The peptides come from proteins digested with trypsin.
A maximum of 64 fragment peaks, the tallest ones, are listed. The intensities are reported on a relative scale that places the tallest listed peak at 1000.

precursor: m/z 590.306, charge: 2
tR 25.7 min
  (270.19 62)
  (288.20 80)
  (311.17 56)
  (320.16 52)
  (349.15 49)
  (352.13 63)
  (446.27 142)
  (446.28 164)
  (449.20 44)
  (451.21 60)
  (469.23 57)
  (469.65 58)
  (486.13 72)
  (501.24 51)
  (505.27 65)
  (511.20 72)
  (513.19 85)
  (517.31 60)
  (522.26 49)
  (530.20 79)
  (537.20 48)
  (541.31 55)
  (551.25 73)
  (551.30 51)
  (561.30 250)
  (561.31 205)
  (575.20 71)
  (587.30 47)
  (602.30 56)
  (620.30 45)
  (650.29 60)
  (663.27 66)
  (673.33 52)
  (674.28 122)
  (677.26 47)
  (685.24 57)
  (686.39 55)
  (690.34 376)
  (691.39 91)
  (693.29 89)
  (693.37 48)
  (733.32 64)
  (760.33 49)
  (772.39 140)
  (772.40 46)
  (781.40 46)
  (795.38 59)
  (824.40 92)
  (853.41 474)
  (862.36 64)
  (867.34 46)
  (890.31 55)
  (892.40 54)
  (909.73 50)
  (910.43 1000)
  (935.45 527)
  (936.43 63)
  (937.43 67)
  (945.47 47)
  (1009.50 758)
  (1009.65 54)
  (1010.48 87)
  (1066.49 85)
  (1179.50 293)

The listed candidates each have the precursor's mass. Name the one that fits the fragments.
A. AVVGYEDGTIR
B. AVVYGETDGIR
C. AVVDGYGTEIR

A, namely AVVGYEDGTIR. Totals of matched b and y ions: 8 for A, 6 for B and 4 for C.

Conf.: near certain, 99%
Ion assignments:
- 288.20: y2
- 320.16: int. VGY
- 446.27: y4
- 561.30: y5
- 673.33: y6-NH3
- 690.34: y6
- 853.41: y7
- 892.40: b9
- 910.43: y8
- 1009.50: y9